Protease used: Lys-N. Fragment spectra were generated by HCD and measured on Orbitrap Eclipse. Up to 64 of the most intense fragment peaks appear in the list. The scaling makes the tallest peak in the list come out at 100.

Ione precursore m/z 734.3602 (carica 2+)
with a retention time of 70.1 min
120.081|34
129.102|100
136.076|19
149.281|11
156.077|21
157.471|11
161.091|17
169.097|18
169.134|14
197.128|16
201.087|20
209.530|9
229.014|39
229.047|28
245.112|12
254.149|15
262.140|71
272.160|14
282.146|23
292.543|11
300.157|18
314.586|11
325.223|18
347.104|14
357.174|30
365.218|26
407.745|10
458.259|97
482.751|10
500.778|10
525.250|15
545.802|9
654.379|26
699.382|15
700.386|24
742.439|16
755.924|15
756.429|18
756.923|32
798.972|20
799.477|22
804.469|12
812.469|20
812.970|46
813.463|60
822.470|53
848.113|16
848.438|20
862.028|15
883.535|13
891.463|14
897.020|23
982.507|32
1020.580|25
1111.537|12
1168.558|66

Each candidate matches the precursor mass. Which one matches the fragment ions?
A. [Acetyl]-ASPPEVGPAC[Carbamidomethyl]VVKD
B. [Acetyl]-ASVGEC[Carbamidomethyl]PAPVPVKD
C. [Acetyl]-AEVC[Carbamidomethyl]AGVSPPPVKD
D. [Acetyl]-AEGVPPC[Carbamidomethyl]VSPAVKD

B fits best.

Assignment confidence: 99%
Assigned peaks: 201.087 is b2, 245.112 is y2-NH3, 262.140 is y2, 272.160 is a3, 282.146 is b3-H2O, 300.157 is b3, 325.223 is internal-PVK, 347.104 is internal-GEC[Carbamidomethyl], 357.174 is b4, 365.218 is internal-PAPV, 458.259 is y4, 482.751 is y9-H2O++, 654.379 is y6, 804.469 is y8-H2O, 822.470 is y8, 982.507 is y9, 1111.537 is y10, 1168.558 is y11